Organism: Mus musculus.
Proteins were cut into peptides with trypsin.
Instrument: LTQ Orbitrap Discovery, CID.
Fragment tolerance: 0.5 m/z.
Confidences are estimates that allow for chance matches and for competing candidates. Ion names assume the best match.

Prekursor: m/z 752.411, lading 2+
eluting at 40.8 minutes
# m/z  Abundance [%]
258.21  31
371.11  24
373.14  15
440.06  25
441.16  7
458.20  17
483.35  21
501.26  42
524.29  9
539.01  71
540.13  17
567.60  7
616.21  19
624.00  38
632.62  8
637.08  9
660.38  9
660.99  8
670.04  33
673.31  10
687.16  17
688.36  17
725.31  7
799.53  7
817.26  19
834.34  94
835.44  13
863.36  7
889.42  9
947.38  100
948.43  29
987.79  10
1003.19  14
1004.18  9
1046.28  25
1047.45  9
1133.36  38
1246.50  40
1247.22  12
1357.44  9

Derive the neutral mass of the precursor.
Take the m/z, subtract 1.00728, multiply what remains by 2, and you get 1502.807 Da.

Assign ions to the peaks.
373.14: y3 | 501.26: y4 | 616.21: y5 | 687.16: y6 | 834.34: y7 | 947.38: y8 | 1046.28: y9 | 1133.36: y10 | 567.60: y10 2+ | 1246.50: y11 | 624.00: y11 2+ | 258.21: b2 | 371.11: b3 | 458.20: b4 | 670.04: b6 | 817.26: b7 | 1003.19: b9 | 1357.44: b12 | 440.06: b4-H2O | 539.01: b5-H2O | 799.53: b7-H2O | 441.16: b4-H2O M+1 | 540.13: b5-H2O M+1 | 835.44: y7 M+1 | 948.43: y8 M+1 | 1004.18: b9 M+1 | 1047.45: y9 M+1

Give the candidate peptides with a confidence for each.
{"[Carbamidomethyl]-AELSVIFADKPEK": "good, 85%"}

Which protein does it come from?
Long-chain-fatty-acid--CoA ligase 1 (Acsl1, P41216), residues 194 to 206.

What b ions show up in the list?
b2, b3, b4, b6, b7, b9 and b12.

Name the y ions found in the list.
y3, y4, y5, y6, y7, y8, y9, y10 and y11.

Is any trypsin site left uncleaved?
None.